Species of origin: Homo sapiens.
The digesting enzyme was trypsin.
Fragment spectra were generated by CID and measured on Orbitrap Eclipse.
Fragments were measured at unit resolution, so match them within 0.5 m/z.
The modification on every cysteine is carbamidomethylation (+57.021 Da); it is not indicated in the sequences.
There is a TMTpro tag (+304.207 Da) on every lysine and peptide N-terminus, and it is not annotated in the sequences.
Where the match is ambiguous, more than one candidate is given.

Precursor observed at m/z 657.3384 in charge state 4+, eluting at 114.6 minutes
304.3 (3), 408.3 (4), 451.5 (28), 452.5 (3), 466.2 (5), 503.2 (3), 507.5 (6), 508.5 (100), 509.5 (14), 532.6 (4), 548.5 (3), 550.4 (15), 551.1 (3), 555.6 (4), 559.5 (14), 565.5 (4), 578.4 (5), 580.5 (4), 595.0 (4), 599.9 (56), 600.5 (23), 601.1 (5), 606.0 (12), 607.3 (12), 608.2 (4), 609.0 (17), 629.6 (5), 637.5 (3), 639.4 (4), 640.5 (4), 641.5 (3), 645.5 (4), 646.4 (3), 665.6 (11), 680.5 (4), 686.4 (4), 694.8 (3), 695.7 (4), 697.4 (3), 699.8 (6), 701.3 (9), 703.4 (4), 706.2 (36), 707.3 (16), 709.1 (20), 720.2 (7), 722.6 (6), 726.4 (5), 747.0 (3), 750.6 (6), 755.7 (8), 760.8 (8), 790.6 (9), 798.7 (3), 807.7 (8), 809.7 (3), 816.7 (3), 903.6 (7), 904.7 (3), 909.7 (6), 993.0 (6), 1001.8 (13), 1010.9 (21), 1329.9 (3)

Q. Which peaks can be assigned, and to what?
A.
- y1 +K, 451.5
- y2 +G, 508.5
- y3 +V, 607.3
- y4 +D, 722.6
- y5 +S, 809.7
- y8^2 +TNW, 606.0
- y10^2 +LS, 706.2
- y11^2 +V, 755.7
- b3 +SFM[Oxidation], 686.4
- b8^2, 559.5
- b9^2 +V, 609.0
- b10 +L, 1329.9
- b10^2, 665.6
- b11^2 +S, 709.1
- b13^2 +TN, 816.7
- b14^2 +W, 909.7
- b16^2 +SD, 1010.9
- b9-H2O^2, 599.9
- b16-H2O^2, 1001.8
- y1 iso1, 452.5
- y2 iso1, 509.5
- y3 iso1, 608.2

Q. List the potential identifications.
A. SFM[Oxidation]ESGGTVLSTNWSDVGK (confidence 99%)

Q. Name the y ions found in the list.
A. y1, y2, y3, y4, y5, y8, y10 and y11.

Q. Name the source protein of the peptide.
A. Protein SGT1 homolog (SUGT1, Q9Y2Z0), residues 331 to 349.